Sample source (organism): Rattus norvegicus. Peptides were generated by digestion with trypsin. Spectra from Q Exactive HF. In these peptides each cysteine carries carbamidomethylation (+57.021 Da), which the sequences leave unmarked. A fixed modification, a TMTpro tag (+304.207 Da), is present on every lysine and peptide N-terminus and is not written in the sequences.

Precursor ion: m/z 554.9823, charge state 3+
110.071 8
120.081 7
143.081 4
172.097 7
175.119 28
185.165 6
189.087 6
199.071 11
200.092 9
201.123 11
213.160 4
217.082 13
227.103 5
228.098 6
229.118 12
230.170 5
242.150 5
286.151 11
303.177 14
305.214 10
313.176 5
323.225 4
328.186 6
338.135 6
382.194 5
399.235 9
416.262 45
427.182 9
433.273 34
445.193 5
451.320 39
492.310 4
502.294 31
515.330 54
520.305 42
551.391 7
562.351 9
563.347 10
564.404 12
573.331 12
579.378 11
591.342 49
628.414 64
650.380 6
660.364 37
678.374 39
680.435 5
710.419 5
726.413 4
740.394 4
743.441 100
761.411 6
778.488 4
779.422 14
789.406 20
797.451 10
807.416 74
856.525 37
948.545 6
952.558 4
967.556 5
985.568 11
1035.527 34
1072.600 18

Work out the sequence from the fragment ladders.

Precursor m/z 554.9823, charge 3+, neutral mass 1661.925 Da.

Take water plus a proton (19.018) as the start and read the y series from the C-terminus:
y1 175.119: +156.101 = R
y2 303.177: +128.058 = Q
y3 416.262: +113.085 = L/I
y4 515.330: +99.068 = V
y5 628.414: +113.084 = L/I
y6 743.441: +115.027 = D
y7 856.525: +113.084 = L/I
y8 985.568: +129.043 = E
y9 1072.600: +87.032 = S
Taking the last y ion from MH+ leaves 590.33 = a gap of unknown composition

b series read N-terminus first; origin at a proton (1.007):
b1 433.273: +432.266 = Q with the terminal +304.21
b2 520.305: +87.032 = S
b3 591.342: +71.037 = A
b4 678.374: +87.032 = S
b5 807.416: +129.042 = E
b7 1035.527: +228.111 = a gap that fits D + L/I, or E + V, or M + P (order open)

The peptide comes out as QSASELDLVLQR, calculated mass 1661.927 Da. The masses do not tell L from I, so that choice is not read from the ladders.

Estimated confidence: firm, 99%
Peak annotations: y1 at 175.12, int LV-CO at 185.17, int SE-CO at 189.09, int SE-H2O at 199.07, int LD-CO at 201.12, int LV at 213.16, int SE at 217.08, int LD at 229.12, int LQ at 242.15, y2-NH3 at 286.15, y2 at 303.18, whole tag at 305.21, int DLV at 328.19, y3-NH3 at 399.24, y3 at 416.26, b1 at 433.27, int SELD at 445.19, a2 at 492.31, b2-H2O at 502.29, y4 at 515.33, b2 at 520.31, a3 at 563.35, b3-H2O at 573.33, b3 at 591.34, y5 at 628.41, a4 at 650.38, b4-H2O at 660.36, b4 at 678.37, y6-NH3 at 726.41, y6 at 743.44, a5 at 779.42, b5-H2O at 789.41, b5 at 807.42, y7 at 856.53, y8-H2O at 967.56, y8 at 985.57, b7 at 1035.53, y9 at 1072.60